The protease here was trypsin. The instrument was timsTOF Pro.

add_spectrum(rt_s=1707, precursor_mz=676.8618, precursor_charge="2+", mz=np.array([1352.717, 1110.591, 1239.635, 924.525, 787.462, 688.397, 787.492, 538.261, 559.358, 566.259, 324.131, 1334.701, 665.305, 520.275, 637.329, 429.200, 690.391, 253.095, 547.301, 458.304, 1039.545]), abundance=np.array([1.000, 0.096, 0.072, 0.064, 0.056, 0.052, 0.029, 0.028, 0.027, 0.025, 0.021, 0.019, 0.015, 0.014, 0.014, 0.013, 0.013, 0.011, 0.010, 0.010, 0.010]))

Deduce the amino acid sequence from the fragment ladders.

Precursor neutral mass is 1351.709 Da (m/z 676.8618, charge state 2+).

y series, read from the C-terminus, beginning at water plus a proton (19.018):
y 458.304: +439.286 = a gap, not read here
y 559.358: +101.054 = T
y 688.397: +129.039 = E
y 787.462: +99.065 = V
y 924.525: +137.063 = H
y 1039.545: +115.020 = D
y 1110.591: +71.046 = A
y 1239.635: +129.044 = E
How far from the last y ion to MH+? 113.08 = L/I

The b series goes from the N-terminus, and its starting value is a proton (1.007):
b 429.200: +428.193 = a gap, not read here
b 566.259: +137.059 = H

Together the steps give LEADHVET<439.286>, with each open stretch written as its mass. L stands for leucine or isoleucine, which have the same mass.

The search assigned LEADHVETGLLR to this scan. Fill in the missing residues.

439.286 = GLLR (calculated 439.291)
Peptide mass: 1351.710 Da (calculated).

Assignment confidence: 99%
Explained peaks: 458.30 (y4), 559.36 (y5), 688.40 (y6), 787.46 (y7), 924.53 (y8), 1039.55 (y9), 520.28 (y9++), 1110.59 (y10), 1239.64 (y11), 429.20 (b4), 566.26 (b5), 538.26 (a5), 1352.72 (parent), 324.13 (int(ADH))